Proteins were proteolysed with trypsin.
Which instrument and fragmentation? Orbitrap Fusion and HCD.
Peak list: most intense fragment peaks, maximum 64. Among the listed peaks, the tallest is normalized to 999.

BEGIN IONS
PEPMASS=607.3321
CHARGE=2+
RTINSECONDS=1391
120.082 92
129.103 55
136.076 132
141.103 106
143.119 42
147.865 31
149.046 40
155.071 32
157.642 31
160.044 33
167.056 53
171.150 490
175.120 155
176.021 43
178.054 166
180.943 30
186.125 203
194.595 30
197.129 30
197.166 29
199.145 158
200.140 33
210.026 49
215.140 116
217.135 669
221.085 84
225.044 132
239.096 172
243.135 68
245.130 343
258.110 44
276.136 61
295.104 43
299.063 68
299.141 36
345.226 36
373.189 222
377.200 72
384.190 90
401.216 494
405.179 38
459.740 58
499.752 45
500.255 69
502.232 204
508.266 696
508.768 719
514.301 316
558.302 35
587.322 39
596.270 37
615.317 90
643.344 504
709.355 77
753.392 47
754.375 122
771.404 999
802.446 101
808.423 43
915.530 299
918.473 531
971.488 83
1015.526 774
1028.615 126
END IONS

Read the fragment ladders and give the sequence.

Neutral precursor mass: 1212.650 Da, from m/z 607.3321 at charge 2+.

y series, C-terminal residue first, counted from water plus a proton (19.018):
y1 175.120: +156.102 = R
y3 401.216: +226.096 = possibly E + P
y4 514.301: +113.085 = L/I
y5 643.344: +129.043 = E
y6 771.404: +128.060 = Q
y7 918.473: +147.069 = F
y8 1015.526: +97.053 = P
Last y ion to MH+: 198.13 = perhaps V + V

Combined: [198.13]PFQEL[226.096]R. These steps give only the mass of each gap. L is written for L/I.

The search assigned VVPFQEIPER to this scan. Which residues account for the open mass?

VV accounts for the 198.13 gap (calc. 198.137).
PE accounts for the 226.096 gap (calc. 226.095).
Calculated mass 1212.650 Da; observed 1212.650 Da.

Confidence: 99%
Labelled peaks:
- 120.082: imm F
- 171.150: a2
- 175.120: y1
- 197.129: internal VP
- 199.145: b2
- 215.140: internal EI-CO
- 217.135: internal PF-CO
- 243.135: internal EI
- 245.130: internal PF
- 258.110: internal QE
- 276.136: internal FQ
- 373.189: internal PFQ
- 377.200: y6-H2O++
- 384.190: y3-NH3
- 401.216: y3
- 405.179: internal FQE
- 459.740: y7++
- 499.752: y8-NH3++
- 502.232: internal PFQE
- 508.266: y8++
- 508.768: y8++ isotope
- 514.301: y4
- 615.317: internal PFQEI
- 643.344: y5
- 753.392: y6-H2O
- 754.375: y6-NH3
- 771.404: y6
- 918.473: y7
- 1015.526: y8